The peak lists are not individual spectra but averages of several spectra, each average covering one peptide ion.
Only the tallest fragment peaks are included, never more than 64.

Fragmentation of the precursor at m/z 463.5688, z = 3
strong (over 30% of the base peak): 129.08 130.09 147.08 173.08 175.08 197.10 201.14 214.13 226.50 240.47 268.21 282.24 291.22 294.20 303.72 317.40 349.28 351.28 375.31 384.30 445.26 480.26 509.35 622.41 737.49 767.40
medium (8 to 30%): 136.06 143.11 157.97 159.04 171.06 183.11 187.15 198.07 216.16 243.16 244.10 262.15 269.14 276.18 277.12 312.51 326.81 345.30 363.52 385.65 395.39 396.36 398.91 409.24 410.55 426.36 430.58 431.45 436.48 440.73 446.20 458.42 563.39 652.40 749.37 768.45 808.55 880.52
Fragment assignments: 147.08 = y(1) | 294.20 = y(2) | 395.39 = y(3) | 509.35 = y(4) | 622.41 = y(5) | 737.49 = y(6) | 808.55 = y(7) | 214.13 = b(2) | 351.28 = b(3) | 480.26 = b(4) | 291.22 = b(5)++ | 652.40 = b(6) | 326.81 = b(6)++ | 767.40 = b(7) | 384.30 = b(7)++ | 880.52 = b(8) | 440.73 = b(8)++ | 276.18 = y(2)-H2O | 563.39 = b(5)-H2O | 749.37 = b(7)-H2O | 768.45 = b(7) isotope
Candidates, best first:
* GRHETADINTFK (almost certain)
Chemical formula: C59H93N19O20
Intensity explained: 37%
Bond coverage: 10 of 11
Order taken from the database: G1-R2

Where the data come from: Sample: Zea mays. Fragmentation mode: HCD. Fragment m/z values are accurate only to about 0.5.